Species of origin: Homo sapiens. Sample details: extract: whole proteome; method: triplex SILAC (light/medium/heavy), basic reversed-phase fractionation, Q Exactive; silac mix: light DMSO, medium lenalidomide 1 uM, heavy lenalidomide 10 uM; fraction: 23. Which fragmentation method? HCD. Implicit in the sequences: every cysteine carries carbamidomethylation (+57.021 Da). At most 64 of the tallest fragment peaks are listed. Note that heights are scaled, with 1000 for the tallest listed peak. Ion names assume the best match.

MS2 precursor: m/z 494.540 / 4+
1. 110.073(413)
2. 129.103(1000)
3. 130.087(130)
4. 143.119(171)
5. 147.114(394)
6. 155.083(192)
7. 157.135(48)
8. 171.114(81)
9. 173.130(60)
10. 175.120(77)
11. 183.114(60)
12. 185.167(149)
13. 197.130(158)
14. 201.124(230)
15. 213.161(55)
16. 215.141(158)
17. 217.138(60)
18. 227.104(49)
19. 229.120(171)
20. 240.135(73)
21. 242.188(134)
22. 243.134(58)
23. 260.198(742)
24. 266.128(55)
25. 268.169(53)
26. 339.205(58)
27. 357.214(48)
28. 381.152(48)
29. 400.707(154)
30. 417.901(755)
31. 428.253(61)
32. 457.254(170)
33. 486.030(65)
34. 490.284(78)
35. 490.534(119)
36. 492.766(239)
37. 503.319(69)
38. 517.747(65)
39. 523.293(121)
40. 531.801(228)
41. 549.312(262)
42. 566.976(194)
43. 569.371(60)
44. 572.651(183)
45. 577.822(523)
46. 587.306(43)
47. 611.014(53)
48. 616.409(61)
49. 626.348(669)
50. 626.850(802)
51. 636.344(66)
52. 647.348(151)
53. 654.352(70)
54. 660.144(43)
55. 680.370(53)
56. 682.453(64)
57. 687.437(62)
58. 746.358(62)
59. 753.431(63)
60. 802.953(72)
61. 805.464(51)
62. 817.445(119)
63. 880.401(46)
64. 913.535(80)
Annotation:
147.114  y1
260.198  y2
503.319  y4
616.409  y5
687.437  y6
913.535  y8
647.348  y11^2+
753.431  y13^2+
802.953  y14^2+
569.371  b5
682.453  b6
531.801  b9^2+
680.370  b12^2+
572.651  b15^3+
129.103  y1-H2O
130.087  y1-NH3
242.188  y2-H2O
357.214  y3-H2O
240.135  b2-H2O
523.293  b9-NH3^2+
636.344  b11-NH3^2+
490.284  parent-NH3^4+
381.152  int. HQD
428.253  int. ALKD
654.352  int. PEALKD
110.073  immonium H
490.534  parent-NH3^4+ 13C
Match: KEIVVIHQDPEALKDIK
Match confidence: confident, 99%
Share of listed intensity explained: 43%; Cleavages seen: 10 of 16; Neutral mass: 1974.131 Da; Residues whose order the peaks leave open: K1-I3, H7-D9, P10-E11, K14-D15